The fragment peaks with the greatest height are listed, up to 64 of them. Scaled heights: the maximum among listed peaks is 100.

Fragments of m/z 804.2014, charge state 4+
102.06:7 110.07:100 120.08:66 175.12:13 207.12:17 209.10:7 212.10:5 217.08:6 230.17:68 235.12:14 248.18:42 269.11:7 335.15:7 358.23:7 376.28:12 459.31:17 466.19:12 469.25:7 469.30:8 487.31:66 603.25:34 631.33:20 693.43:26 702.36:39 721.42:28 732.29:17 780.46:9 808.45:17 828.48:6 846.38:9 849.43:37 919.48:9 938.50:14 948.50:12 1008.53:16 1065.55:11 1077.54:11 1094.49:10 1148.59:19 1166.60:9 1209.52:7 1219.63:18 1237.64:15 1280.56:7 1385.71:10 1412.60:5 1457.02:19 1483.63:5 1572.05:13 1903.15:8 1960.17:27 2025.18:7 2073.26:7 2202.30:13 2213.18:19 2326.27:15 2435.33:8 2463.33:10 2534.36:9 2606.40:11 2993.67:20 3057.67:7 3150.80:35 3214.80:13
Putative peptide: (tmt)-QSGEAFVELGSEDDVK(tmt)M(ox)ALK(tmt)K(tmt) (90%)
Modified residues: a TMT 6/10/11-plex tag on the N-terminus, a TMT 6/10/11-plex tag on K16, oxidation on M17, a TMT 6/10/11-plex tag on K20 and a TMT 6/10/11-plex tag on K21; Molecular formula: C130[13C]16H241N29[15N]4O44S; Calculated monoisotopic mass: 3212.7774 Da; Precursor mass error: -0.3 ppm; Share of listed intensity explained: 32%; Observed mass: 3212.776 Da
Peaks accounted for:
102.06 7 Imm-E
110.07 100 none
120.08 66 Imm-F
175.12 13 none
207.12 17 none
209.10 7 none
212.10 5 none
217.08 6 none
230.17 68 tag ion
235.12 14 none
248.18 42 none
269.11 7 none
335.15 7 none
358.23 7 b1
376.28 12 y1
459.31 17 none
466.19 12 none
469.25 7 none
469.30 8 none
487.31 66 none
603.25 34 none
631.33 20 b4
693.43 26 none
702.36 39 b5
721.42 28 none
732.29 17 none
780.46 9 none
808.45 17 none
828.48 6 none
846.38 9 none
849.43 37 b6
919.48 9 none
938.50 14 none
948.50 12 b7
1008.53 16 none
1065.55 11 none
1077.54 11 b8
1094.49 10 none
1148.59 19 none
1166.60 9 none
1209.52 7 none
1219.63 18 none
1237.64 15 none
1280.56 7 none
1385.71 10 none
1412.60 5 none
1457.02 19 y7-CH4SO
1483.63 5 none
1572.05 13 y8-CH4SO
1903.15 8 y11-CH4SO
1960.17 27 y12-CH4SO
2025.18 7 none
2073.26 7 y13-CH4SO
2202.30 13 y14-CH4SO
2213.18 19 none
2326.27 15 none
2435.33 8 none
2463.33 10 none
2534.36 9 none
2606.40 11 none
2993.67 20 none
3057.67 7 none
3150.80 35 none
3214.80 13 none

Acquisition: Material from Homo sapiens was analysed. Recorded for this sample: strain: iPSC line with NKX2-1 GFP and SFTPC tdTomato reporters; material: iPSC-derived alveolar epithelial type 2 cells; genotype: doxycycline-inducible KRAS G12D in AAVS1; extract: whole proteome; tmt mix: doxycycline vs vehicle. The digest was prepared with trypsin. MS/MS acquired on Q Exactive HF-X. Note that fragments of known charge are reported as if singly charged.